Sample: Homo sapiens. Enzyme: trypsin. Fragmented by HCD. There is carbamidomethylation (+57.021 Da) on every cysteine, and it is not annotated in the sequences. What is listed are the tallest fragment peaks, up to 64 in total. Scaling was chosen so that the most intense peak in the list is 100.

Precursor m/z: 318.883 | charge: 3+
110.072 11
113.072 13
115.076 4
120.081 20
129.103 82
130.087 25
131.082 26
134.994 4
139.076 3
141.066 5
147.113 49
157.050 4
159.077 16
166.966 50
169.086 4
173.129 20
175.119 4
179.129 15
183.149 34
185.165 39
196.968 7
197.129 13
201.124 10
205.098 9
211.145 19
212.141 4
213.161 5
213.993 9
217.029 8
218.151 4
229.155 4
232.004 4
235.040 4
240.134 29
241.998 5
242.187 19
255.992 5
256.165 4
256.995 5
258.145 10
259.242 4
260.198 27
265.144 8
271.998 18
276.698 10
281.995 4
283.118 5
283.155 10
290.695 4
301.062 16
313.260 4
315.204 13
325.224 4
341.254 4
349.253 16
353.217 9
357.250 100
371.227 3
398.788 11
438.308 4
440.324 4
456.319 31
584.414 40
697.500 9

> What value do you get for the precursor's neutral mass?
953.627 Da, i.e. (m/z − 1.00728) × 3.

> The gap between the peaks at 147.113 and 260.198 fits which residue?
The spacing comes out at 113.085. That corresponds to leucine or isoleucine (L/I), residue mass 113.084.

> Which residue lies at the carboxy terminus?
It is lysine (K).

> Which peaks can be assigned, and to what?
147.113 = y1, 260.198 = y2, 357.250 = y3, 179.129 = y3 2+, 456.319 = y4, 584.414 = y5, 697.500 = y6, 349.253 = y6 2+, 398.788 = y7 2+, 159.077 = b2, 258.145 = b3, 371.227 = b4, 129.103 = y1-H2O, 130.087 = y1-NH3, 242.187 = y2-H2O, 438.308 = y4-H2O, 141.066 = b2-H2O, 240.134 = b3-H2O, 353.217 = b4-H2O, 290.695 = b6-H2O 2+, 131.082 = a2, 173.129 = int. TV-CO, 183.149 = int. PL-CO, 185.165 = int. VI-CO, 197.129 = int. VP, 201.124 = int. TV, 211.145 = int. PL, 213.161 = int. VI, 325.224 = int. KVP, 341.254 = int. VIK, 440.324 = int. VIKV

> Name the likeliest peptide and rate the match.
GTVIKVPLK 0.99